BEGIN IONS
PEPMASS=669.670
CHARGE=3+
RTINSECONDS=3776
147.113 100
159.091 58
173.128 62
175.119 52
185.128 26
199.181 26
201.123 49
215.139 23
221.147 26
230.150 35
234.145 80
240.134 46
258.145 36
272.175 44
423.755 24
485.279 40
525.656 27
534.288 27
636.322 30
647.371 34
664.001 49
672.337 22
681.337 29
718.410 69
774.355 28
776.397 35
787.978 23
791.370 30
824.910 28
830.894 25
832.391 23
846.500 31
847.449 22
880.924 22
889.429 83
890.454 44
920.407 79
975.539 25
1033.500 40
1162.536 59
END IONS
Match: TKENEELTRICDDLISK
Confidence in the match: probable
Close rivals: none found
Modified residues: none; Molecular formula: C83H143N23O32S; Monoisotopic mass: 2005.9990 Da; Share of listed intensity explained: 28%; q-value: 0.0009; Protein: Transforming acidic coiled-coil-containing protein 3 (TACC3, Q9Y6A5); Protein's organism: Homo sapiens; Observed mass: 2005.988 Da
Matched peaks: {"147.113": "y1", "230.150": "b2", "234.145": "y2", "664.001": "prec-NH3+++", "774.355": "b13++", "824.910": "y14++", "830.894": "b14++", "880.924": "y15-NH3++", "889.429": "y15++"}

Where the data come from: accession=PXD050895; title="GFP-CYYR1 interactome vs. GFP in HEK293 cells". Sample origin: Homo sapiens. GFP-Trap pull-down from transfected HEK293 lysates, on-bead trypsin/LysC digestion, C18 StageTip desalting; nanoLC (50 cm C18, 91 min gradient) on Q Exactive HF-X, data-dependent top-20 HCD, label-free quantification. Sample details: strain: HEK293; material: cell lysate; extract: GFP-Trap affinity pull-down. The proteins were cleaved with trypsin. Fragment spectra were generated by HCD and measured on Q Exactive HF-X.